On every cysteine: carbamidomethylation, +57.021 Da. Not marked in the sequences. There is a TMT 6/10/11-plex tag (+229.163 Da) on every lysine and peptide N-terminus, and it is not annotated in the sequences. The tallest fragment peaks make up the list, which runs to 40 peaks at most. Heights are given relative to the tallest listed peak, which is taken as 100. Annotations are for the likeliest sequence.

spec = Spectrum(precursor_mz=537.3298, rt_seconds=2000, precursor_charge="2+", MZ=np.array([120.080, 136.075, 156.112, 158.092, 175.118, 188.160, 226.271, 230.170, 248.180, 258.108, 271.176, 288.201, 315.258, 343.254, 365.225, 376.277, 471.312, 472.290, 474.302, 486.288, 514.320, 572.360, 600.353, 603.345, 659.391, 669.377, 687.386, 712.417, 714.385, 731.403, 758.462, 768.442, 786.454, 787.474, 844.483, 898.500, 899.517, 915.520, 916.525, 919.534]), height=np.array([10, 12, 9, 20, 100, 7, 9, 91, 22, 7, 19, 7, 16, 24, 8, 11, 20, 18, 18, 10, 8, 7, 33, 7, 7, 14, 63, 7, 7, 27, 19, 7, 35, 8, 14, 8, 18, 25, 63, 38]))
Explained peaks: 175.118: y1 | 230.170: tag ion | 687.386: b4 | 786.454: b5 | 600.353: b3 | 731.403: y6 | 343.254: b1 | 471.312: b2 | 158.092: y1-NH3 | 758.462: a5 | 271.176: y2-NH3 | 474.302: y4 | 315.258: a1 | 669.377: b4-H2O | 258.108: int. QE | 288.201: y2 | 603.345: y5 | 572.360: a3 | 768.442: b5-H2O | 659.391: a4
Proposed sequence: IQESVLR
Reliability: moderate, 75%
Runners-up: LQEVSLR (very weak, 25%)

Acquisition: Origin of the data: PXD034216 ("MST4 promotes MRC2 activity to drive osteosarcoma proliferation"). Sample from Homo sapiens. Conditions of this sample: strain: SaOS-2; material: osteosarcoma cells; tmt mix: MST4 overexpression and empty vector control, three replicates each. The digestion used trypsin. Tandem mass spectra were obtained on Orbitrap Fusion by means of HCD fragmentation.